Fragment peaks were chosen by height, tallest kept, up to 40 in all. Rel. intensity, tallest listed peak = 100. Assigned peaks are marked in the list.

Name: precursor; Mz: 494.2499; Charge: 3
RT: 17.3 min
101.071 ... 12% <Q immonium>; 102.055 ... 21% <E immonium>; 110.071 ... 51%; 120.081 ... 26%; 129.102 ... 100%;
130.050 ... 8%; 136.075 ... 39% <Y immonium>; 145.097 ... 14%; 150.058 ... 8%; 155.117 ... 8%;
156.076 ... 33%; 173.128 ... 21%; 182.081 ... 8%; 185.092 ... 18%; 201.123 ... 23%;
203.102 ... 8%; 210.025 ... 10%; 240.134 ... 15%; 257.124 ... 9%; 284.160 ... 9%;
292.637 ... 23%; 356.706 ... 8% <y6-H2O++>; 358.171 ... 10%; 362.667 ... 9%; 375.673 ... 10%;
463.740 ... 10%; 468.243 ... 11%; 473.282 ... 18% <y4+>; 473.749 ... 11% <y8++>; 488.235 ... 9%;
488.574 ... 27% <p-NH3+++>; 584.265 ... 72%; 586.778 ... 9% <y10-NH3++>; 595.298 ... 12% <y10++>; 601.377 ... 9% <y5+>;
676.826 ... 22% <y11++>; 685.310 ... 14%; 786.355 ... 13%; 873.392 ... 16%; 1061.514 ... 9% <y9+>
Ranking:
1) KYQN[Deamidated]SEEKARNL (95%)
Mods: deamidation on N4; Chemical formula: C62H101N19O23; Calculated monoisotopic mass: 1479.7318 Da; Error: -2.6 ppm; Matched intensity: 26%; Bonds covered: 6 of 11; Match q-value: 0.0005; Protein: Shootin-1 (SHTN1, A0MZ66); Residues: 323-334; Species: Homo sapiens; Measured neutral mass: 1479.728 Da; Stretches of unproven order: S5-E7, A9-L12

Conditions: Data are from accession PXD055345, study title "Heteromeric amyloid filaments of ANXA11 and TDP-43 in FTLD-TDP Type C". The biological material was derived from Homo sapiens. Recorded for this sample: material: prefrontal cortex, sarkosyl-insoluble filament extract; clinical group: FTLD-TDP type C; extract: sarkosyl-insoluble, chymotrypsin digest; fraction: 1. Protease for the digest: chymotrypsin. Instrument: Q Exactive Plus (fragmentation by HCD).